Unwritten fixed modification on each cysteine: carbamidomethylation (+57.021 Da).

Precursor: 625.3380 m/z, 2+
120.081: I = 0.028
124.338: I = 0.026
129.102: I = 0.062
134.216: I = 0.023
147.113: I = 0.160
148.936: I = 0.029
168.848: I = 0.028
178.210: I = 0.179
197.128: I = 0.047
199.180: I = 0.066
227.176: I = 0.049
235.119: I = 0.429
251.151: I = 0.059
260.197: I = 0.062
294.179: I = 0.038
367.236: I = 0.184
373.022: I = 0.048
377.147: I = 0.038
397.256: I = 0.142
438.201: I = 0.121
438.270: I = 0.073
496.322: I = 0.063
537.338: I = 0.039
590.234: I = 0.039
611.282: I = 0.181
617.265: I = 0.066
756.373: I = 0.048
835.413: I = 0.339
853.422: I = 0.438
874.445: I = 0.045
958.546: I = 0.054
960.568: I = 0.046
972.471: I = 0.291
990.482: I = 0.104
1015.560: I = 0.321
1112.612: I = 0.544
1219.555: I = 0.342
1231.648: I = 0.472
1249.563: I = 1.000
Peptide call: HPGSFDIVHIK
How sure: 99%
Mods: none; Precursor error: -0.0 ppm; Explained intensity: 49%; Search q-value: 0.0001; Stretches of unproven order: S4-I7
Annotated peaks:
* 147.11 = y1
* 260.20 = y2
* 397.26 = y3
* 496.32 = y4
* 958.55 = y8
* 1015.56 = y9
* 1112.61 = y10
* 235.12 = b2
* 853.42 = b8
* 990.48 = b9
* 129.10 = y1-H2O
* 835.41 = b8-H2O
* 972.47 = b9-H2O
* 251.15 = HI internal
* 120.08 = imm(F)

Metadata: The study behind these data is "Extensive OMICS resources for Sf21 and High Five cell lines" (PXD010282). Species listed for the study: Spodoptera frugiperda and Trichoplusia ni. The sample: strain: High Five; material: cells; extract: tryptic peptides, high pH reversed-phase prefractionated; method: MaxQuant Andromeda peak list, HCD FTMS. The proteins underwent trypsin digestion. Where isotope peaks gave a fragment's charge, it was converted to its singly charged m/z.